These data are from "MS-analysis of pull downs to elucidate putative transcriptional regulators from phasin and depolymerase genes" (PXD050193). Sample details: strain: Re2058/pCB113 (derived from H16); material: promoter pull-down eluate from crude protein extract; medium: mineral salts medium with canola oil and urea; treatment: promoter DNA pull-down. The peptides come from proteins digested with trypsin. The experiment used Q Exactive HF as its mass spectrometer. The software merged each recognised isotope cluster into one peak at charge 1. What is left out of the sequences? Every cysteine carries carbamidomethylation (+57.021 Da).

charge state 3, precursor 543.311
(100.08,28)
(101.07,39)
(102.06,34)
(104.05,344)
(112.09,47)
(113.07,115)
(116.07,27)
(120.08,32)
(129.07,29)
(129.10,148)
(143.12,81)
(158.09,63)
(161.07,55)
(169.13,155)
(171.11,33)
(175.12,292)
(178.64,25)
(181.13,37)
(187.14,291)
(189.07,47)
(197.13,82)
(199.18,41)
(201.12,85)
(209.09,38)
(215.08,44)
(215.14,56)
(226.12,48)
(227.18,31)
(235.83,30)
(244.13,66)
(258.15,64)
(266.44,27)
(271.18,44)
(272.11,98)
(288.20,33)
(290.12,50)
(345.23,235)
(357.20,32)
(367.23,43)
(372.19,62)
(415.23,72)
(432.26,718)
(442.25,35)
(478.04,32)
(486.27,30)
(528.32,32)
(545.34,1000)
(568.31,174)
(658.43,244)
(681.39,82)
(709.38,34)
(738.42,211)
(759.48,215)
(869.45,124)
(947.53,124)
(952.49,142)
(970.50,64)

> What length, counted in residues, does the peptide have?
Length: 15 residues.

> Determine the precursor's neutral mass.
Taking the proton mass 1.00728 off the m/z and then multiplying by 3 gives 1626.911 Da.

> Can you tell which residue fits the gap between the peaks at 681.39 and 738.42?
Gap of 57.03 observed, consistent with residue mass 57.02 for glycine (G).

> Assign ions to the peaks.
175.12 → y1
288.20 → y2
345.23 → y3
432.26 → y4
545.34 → y5
658.43 → y6
759.48 → y7
947.53 → y9
244.13 → b2
372.19 → b3
568.31 → b5
681.39 → b6
738.42 → b7
869.45 → b8
970.50 → b9
158.09 → y1-NH3
271.18 → y2-NH3
415.23 → y4-NH3
528.32 → y5-NH3
226.12 → b2-H2O
952.49 → b9-H2O
143.12 → internal IG-CO
161.07 → internal GM-CO
169.13 → internal PV-CO
171.11 → internal IG
187.14 → internal TI-CO
189.07 → internal GM
197.13 → internal PV
199.18 → internal IL-CO
201.12 → internal LS
215.14 → internal TI
227.18 → internal IL
258.15 → internal LSG
272.11 → internal GMT-H2O
290.12 → internal GMT
367.23 → internal PVIG
101.07 → Imm-Q
104.05 → Imm-M
112.09 → Imm-R-NH3

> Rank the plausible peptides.
KDQPVIGMTILSGLR, confident

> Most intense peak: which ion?
Assignment for m/z 545.34: y5, i.e. the last 5 residues (LSGLR), charge 1+.